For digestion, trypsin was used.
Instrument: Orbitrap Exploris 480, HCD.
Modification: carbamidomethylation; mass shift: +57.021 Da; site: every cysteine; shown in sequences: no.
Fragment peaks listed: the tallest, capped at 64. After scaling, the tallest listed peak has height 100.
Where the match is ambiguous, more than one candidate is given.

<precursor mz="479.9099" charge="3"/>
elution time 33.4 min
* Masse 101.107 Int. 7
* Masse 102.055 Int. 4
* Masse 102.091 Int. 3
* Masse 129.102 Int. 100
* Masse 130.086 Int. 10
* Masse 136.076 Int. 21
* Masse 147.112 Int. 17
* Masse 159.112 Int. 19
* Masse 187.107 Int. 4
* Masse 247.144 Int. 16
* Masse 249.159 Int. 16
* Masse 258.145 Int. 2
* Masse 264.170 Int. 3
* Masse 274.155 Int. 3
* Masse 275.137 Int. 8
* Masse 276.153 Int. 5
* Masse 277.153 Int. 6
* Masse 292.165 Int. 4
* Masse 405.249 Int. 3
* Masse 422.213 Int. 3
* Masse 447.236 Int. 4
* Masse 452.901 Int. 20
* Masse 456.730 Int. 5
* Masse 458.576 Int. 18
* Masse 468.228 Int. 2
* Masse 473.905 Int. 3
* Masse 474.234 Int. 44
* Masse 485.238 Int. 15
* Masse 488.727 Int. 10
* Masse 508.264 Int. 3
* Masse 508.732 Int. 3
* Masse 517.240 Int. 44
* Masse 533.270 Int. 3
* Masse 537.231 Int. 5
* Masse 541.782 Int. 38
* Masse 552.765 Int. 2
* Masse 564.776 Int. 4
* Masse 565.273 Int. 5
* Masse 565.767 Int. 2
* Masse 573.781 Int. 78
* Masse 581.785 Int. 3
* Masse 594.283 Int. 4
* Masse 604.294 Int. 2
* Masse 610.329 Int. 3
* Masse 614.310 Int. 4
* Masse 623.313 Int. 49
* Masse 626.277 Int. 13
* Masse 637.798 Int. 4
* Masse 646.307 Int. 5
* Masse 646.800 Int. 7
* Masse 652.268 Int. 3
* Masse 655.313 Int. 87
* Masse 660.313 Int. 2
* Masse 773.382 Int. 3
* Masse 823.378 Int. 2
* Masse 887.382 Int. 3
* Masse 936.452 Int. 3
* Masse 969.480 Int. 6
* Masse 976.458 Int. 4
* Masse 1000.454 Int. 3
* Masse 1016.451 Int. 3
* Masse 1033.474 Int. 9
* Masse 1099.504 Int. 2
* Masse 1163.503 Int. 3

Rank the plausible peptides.
KYLGPARDNM[Oxidation]EK - almost certain

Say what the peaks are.
- a1, 101.107
- immonium E, 102.055
- y1-H2O, 129.102
- y1-NH3, 130.086
- immonium Y, 136.076
- y1, 147.112
- int YL-CO, 249.159
- y2-H2O, 258.145
- a2, 264.170
- b2-H2O, 274.155
- b2-NH3, 275.137
- y2, 276.153
- int YL, 277.153
- b2, 292.165
- b3, 405.249
- y8-CH4SO^2, 456.730
- precursor-CH4SO^3, 458.576
- precursor-H2O^3, 473.905
- precursor-NH3^3, 474.234
- y9-CH4SO^2, 485.238
- y8^2, 488.727
- b9^2, 508.264
- y9^2, 517.240
- y4, 537.231
- y10-CH4SO^2, 541.782
- y10-H2O^2, 564.776
- y10-NH3^2, 565.273
- y10^2, 573.781
- b10^2, 581.785
- y11-CH4SO^2, 623.313
- b11-NH3^2, 637.798
- b11^2, 646.307
- y11-NH3^2, 646.800
- y11^2, 655.313
- y8, 976.458
- y9-NH3, 1016.451
- y9, 1033.474

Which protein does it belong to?
Fructose-bisphosphate aldolase (BT_1691, Q8A734, Bacteroides thetaiotaomicron), residues 305 to 316 (not unique: other genes encoding it, 14).